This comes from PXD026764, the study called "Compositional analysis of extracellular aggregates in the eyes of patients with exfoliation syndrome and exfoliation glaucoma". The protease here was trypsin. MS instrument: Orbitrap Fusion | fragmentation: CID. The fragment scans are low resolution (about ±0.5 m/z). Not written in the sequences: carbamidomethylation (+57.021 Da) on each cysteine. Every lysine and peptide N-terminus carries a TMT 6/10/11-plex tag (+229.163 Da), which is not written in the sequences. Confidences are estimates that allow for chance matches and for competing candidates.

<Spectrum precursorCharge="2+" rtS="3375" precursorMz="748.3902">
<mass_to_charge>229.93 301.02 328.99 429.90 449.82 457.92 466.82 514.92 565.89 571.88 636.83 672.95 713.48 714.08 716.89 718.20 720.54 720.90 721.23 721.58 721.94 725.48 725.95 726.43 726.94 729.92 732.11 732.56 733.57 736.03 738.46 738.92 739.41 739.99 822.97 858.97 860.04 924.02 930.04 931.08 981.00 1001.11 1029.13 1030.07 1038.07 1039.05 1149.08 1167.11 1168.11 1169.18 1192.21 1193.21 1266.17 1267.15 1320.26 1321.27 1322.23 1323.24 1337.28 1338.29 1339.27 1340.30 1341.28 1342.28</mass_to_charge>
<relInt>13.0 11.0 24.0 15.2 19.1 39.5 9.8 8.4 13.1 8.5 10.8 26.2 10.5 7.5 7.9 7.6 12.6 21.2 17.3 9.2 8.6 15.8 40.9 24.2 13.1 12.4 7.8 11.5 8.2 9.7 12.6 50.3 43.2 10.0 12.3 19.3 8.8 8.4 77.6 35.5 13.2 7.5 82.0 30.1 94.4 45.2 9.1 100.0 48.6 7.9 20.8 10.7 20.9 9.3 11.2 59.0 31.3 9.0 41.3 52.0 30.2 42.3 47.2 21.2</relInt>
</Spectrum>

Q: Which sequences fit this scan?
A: VEGGTWAVYER [firm]

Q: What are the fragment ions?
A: 328.99 -> b1, 429.90 -> a2, 449.82 -> y3-NH3, 457.92 -> b2, 466.82 -> y3, 514.92 -> b3, 565.89 -> y4, 571.88 -> b4, 672.95 -> b5, 738.92 -> prec-H2O²⁺, 822.97 -> y6, 858.97 -> b6, 860.04 -> b6 isotope, 924.02 -> y7, 930.04 -> b7, 931.08 -> b7 isotope, 981.00 -> y8, 1001.11 -> a8, 1029.13 -> b8, 1030.07 -> b8 isotope, 1038.07 -> y9, 1039.05 -> y9 isotope, 1167.11 -> y10, 1168.11 -> y10 isotope, 1192.21 -> b9, 1193.21 -> b9 isotope, 1321.27 -> b10, 1322.23 -> b10 isotope